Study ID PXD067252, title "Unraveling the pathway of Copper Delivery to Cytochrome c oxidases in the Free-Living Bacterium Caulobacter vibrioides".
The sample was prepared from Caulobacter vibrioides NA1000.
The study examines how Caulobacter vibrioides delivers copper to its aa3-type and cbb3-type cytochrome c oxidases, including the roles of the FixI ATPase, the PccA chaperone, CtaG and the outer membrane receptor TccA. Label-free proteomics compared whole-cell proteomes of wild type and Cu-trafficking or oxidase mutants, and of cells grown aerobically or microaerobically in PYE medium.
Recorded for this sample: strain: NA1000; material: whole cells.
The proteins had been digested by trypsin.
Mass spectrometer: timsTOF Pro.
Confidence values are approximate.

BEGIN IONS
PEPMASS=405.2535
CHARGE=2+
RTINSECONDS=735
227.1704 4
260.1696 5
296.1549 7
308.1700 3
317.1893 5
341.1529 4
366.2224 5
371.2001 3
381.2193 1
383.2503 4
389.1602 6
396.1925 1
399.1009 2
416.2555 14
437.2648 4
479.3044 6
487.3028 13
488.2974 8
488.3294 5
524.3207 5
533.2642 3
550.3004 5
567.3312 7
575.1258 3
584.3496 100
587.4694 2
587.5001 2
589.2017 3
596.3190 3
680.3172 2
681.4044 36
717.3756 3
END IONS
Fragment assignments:
317.1893 → y3 +AAR
416.2555 → y4 +V
487.3028 → y5 +A
584.3496 → y6 +P
681.4044 → y7 +P
567.3312 → y6-NH3
Peptide call: KPPAVAAR
Confidence in the match: 0.99
Mods: none
Formula: C36H64N12O9
Monoisotopic mass: 808.4919 Da
Observed mass: 808.492 Da
Order taken from the database: A6-R8